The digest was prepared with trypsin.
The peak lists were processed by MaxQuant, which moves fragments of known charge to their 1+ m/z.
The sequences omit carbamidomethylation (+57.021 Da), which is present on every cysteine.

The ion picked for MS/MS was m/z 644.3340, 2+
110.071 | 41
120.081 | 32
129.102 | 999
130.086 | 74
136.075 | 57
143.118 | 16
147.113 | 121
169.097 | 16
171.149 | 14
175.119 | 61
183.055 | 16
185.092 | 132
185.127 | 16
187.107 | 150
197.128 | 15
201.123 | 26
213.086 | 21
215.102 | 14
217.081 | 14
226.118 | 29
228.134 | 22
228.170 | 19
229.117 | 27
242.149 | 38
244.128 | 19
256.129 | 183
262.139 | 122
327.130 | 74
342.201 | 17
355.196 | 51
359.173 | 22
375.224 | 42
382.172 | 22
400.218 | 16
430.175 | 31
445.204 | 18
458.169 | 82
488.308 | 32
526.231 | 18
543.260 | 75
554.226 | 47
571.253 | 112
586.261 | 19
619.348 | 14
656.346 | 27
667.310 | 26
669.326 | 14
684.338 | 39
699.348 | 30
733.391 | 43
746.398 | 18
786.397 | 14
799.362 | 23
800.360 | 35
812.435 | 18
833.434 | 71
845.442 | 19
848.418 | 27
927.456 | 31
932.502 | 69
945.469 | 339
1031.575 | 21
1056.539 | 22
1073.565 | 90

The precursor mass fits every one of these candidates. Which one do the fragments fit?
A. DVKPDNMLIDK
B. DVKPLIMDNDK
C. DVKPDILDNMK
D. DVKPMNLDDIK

A: DVKPDNMLIDK. Compare the matched b and y ions: 12 for A, 6 for B, 6 for C and 6 for D.

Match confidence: 99%
Fragment annotation: [(147.113, "y1 +K"), (262.139, "y2 +D"), (375.224, "y3 +I"), (488.308, "y4 +L"), (619.348, "y5 +M"), (733.391, "y6 +N"), (848.418, "y7 +D"), (945.469, "y8 +P"), (1073.565, "y9 +K"), (215.102, "b2 +DV"), (669.326, "b6"), (800.360, "b7 +M"), (129.102, "y1-H2O"), (130.086, "y1-NH3"), (244.128, "y2-H2O"), (927.456, "y8-H2O"), (1056.539, "y9-NH3"), (187.107, "a2"), (327.130, "int PDN"), (342.201, "int LID"), (359.173, "int NML"), (458.169, "int PDNM"), (571.253, "int PDNML"), (684.338, "int PDNMLI")]